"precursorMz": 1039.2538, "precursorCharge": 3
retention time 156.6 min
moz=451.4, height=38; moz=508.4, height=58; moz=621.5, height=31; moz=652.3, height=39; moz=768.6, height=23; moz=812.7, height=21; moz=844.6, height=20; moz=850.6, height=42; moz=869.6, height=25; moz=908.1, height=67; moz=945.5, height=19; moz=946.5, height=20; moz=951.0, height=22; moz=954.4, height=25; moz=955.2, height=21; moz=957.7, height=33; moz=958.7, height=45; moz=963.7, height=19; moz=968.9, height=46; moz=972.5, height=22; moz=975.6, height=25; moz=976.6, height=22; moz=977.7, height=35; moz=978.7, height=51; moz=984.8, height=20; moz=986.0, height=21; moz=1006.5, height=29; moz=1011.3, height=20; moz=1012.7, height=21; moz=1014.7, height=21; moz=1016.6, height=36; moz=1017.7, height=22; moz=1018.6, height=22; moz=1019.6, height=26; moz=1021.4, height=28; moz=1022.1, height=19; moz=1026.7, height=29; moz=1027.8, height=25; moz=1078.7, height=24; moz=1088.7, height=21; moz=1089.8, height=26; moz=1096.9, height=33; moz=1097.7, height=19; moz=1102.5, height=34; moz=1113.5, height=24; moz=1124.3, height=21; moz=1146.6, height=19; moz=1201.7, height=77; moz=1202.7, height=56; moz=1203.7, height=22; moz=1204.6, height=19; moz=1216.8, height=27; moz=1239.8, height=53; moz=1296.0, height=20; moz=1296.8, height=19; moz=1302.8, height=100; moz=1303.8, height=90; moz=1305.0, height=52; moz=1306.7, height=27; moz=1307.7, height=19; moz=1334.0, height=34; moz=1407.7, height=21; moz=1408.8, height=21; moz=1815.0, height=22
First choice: (tmtpro)-VTNVGSLLLTPQENESLFTFLGK(tmtpro) (near certain)
Monoisotopic mass: 3114.7462 Da | Share of listed intensity explained: 41% | Taxon: Homo sapiens
Ion assignments:
| m/z | ion |
|---|---|
| 451.4 | y1 |
| 508.4 | y2 |
| 621.5 | y3 |
| 768.6 | y4 |
| 844.6 | b6-H2O |
| 869.6 | y5 |
| 957.7 | b7-H2O or y14++ |
| 975.6 | b7 |
| 1014.7 | y15++ |
| 1016.6 | y6 |
| 1017.7 | y6 M+1 |
| 1088.7 | b8 |
| 1124.3 | b18++ |
| 1201.7 | b9 |
| 1202.7 | b9 M+1 |
| 1216.8 | y8 |
| 1296.0 | b21-H2O++ |
| 1302.8 | b10 |
| 1303.8 | b10 M+1 |
| 1305.0 | b21++ |
| 1306.7 | y21++ |

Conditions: The sample was obtained from Homo sapiens. The sample: strain: HEK293T; material: cultured cells; extract: AHA-labelled newly synthesized proteins, streptavidin enrichment. The enzyme used for digestion was trypsin. Acquisition details: instrument Orbitrap Fusion Lumos, fragmentation CID. Fragment tolerance: 0.5 m/z.